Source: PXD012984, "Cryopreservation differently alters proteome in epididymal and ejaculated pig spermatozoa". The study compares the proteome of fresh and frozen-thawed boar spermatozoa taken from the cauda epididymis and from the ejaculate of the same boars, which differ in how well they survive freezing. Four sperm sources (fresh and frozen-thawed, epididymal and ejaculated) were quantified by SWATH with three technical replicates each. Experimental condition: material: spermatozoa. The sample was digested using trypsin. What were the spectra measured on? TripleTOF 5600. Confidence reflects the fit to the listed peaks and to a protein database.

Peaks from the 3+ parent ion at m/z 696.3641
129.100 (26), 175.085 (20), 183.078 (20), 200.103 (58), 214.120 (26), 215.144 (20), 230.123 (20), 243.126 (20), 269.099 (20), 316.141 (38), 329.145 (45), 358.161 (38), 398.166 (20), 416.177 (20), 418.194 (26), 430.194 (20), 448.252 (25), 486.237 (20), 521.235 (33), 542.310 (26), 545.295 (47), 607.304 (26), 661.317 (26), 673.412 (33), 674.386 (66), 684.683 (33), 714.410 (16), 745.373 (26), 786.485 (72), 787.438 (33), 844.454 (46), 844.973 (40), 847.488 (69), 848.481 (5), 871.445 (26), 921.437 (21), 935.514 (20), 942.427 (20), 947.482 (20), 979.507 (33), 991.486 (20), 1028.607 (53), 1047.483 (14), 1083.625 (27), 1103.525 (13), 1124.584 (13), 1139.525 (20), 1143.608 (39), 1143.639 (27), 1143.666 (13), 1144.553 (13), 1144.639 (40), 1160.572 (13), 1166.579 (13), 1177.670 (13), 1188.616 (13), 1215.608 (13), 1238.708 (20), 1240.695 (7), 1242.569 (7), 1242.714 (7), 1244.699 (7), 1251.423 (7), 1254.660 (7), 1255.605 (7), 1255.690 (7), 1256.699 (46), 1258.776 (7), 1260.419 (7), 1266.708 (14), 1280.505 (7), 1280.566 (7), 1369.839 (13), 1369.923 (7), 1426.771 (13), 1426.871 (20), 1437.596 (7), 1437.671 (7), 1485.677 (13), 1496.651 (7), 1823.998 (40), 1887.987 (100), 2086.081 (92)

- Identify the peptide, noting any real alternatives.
    AQEANM(+15.99)GLLDEILKQEIR (almost certain)

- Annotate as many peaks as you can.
  b2-NH3 = 183.08, b2 = 200.10, b3 = 329.15, internal LDE = 358.16, y4 = 545.30, y6 = 786.49, y13(2+) = 787.44, y14(2+) = 844.45, y8 = 1028.61, y9 = 1143.64, y10-H2O = 1238.71, y16-CH4SO = 1824.00, y16 = 1887.99

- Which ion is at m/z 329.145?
  That peak, m/z 329.145, is b3: the first 3 residues (AQE), charge 1+.

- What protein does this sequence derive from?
  Alpha-aminoadipic semialdehyde synthase, mitochondrial (AASS, A0A8D0YUY5), residues 182 to 199 (other genes whose proteins hold it: 6).

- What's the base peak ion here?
  m/z 1887.987 is y16: the last 16 residues (EANMGLLDEILKQEIR), charge 1+.